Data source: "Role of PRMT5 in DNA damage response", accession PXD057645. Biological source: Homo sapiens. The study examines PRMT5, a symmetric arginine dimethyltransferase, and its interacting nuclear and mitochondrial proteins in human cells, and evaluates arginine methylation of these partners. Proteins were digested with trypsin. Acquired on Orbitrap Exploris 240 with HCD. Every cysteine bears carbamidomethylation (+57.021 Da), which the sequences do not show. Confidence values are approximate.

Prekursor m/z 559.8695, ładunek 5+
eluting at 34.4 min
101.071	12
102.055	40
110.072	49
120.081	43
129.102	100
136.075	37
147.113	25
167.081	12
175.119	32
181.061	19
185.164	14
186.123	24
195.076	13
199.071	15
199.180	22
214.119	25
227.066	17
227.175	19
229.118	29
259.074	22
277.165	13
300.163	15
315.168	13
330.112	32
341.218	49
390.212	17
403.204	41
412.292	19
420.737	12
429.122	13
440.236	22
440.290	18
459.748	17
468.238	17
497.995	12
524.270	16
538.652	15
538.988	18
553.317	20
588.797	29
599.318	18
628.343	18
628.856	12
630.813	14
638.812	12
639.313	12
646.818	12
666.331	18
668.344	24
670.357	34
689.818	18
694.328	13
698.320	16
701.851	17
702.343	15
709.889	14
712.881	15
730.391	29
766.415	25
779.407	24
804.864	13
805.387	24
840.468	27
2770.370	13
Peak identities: 101.071 is immonium Q; 102.055 is a1; 110.072 is immonium H; 120.081 is immonium F; 175.119 is y1; 227.066 is b2-H2O; 277.165 is y4²⁺; 403.204 is y6²⁺; 429.122 is b4-H2O; 440.236 is y3; 459.748 is y7²⁺; 524.270 is y8²⁺; 553.317 is y4; 588.797 is y9²⁺; 668.344 is y5; 689.818 is y11²⁺; 804.864 is y13²⁺
Sequence: EDDSIRPFKVETSDEEIHDLHQR - 90%
Modified residues: none | Formula: C118H183N35O44 | Matched intensity: 30% | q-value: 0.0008 | Protein: Epoxide hydrolase 1 (EPHX1, P07099) | Protein's organism: Homo sapiens | Precursor neutral mass: 2794.311 Da